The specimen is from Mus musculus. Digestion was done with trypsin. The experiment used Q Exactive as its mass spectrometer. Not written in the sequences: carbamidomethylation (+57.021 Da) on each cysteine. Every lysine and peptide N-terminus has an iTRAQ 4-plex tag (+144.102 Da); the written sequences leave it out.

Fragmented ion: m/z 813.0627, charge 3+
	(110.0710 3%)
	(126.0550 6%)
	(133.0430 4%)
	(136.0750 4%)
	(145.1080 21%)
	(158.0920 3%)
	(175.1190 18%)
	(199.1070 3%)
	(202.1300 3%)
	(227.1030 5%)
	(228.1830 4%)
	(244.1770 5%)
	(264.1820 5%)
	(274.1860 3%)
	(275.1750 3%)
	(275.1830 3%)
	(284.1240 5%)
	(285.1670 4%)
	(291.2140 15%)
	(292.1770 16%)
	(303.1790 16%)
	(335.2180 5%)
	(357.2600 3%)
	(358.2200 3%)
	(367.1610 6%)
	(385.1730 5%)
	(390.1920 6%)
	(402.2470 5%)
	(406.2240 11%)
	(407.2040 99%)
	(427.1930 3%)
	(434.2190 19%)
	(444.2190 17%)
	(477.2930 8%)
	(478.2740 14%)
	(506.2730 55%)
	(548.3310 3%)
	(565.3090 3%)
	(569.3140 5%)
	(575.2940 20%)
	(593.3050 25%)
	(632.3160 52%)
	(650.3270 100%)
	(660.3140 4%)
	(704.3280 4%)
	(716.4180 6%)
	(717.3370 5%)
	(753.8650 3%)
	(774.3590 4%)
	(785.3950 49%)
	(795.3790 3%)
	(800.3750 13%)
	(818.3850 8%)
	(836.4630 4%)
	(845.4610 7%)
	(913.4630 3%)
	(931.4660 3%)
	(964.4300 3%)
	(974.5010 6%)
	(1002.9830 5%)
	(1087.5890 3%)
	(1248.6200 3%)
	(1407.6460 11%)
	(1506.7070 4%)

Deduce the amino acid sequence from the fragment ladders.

Precursor record: m/z 813.0627 | charge 3+ | neutral mass 2436.166 Da.

y series from the C-terminal end, starting value H2O + H+ (19.018):
y1 175.1190: +156.1012 = R
y(n) 444.2190: +269.1000 = an unread stretch
y(n) 716.4180: +272.1990 = K(+144.10)
y(n) 845.4610: +129.0430 = E
y(n) 974.5010: +129.0400 = E
y(n) 1087.5890: +113.0880 = L/I
y(n) 1407.6460: +320.0570 = tentatively C(+57.02) + C(+57.02)
y(n) 1506.7070: +99.0610 = V
Between the last y ion and the whole peptide (MH+): 930.47 = an unread stretch

Beginning at a proton (1.007), read the b ions from the N-terminus:
b1 202.1300: +201.1227 = G with the terminal +144.10
b2 303.1790: +101.0490 = T
b3 434.2190: +131.0400 = M
b5 660.3140: +226.0950 = a gap consistent with E + P
b6 717.3370: +57.0230 = G
b7 818.3850: +101.0480 = T
b8 931.4660: +113.0810 = L/I

From these steps alone: GTM<gap 226.0950>GTLV<gap 320.0570>LEEK<gap 269.1000>R. Each L may be isoleucine.

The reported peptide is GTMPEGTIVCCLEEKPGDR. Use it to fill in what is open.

PE accounts for the 226.0950 gap (calc. 226.095).
C(+57.02)C(+57.02) accounts for the 320.0570 gap (calc. 320.061).
PGD accounts for the 269.1000 gap (calc. 269.101).
Calculated mass 2436.169 Da; observed 2436.166 Da.

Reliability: secure
Labelled peaks: 133.0430 [imm. C(cam)]; 145.1080 [tag ion]; 158.0920 [y1-17]; 175.1190 [y1]; 202.1300 [b1]; 275.1830 [a2]; 284.1240 [internal-PEG]; 285.1670 [b2-18]; 303.1790 [b2]; 385.1730 [internal-PEGT]; 406.2240 [a3]; 427.1930 [y4-17]; 434.2190 [b3]; 444.2190 [y4]; 632.3160 [a5]; 660.3140 [b5]; 704.3280 [y10(2+)]; 716.4180 [y5]; 717.3370 [b6]; 753.8650 [y11(2+)]; 800.3750 [b7-18]; 818.3850 [b7]; 845.4610 [y6]; 913.4630 [b8-18]; 931.4660 [b8]; 974.5010 [y7]; 1087.5890 [y8]; 1407.6460 [y10]; 1506.7070 [y11]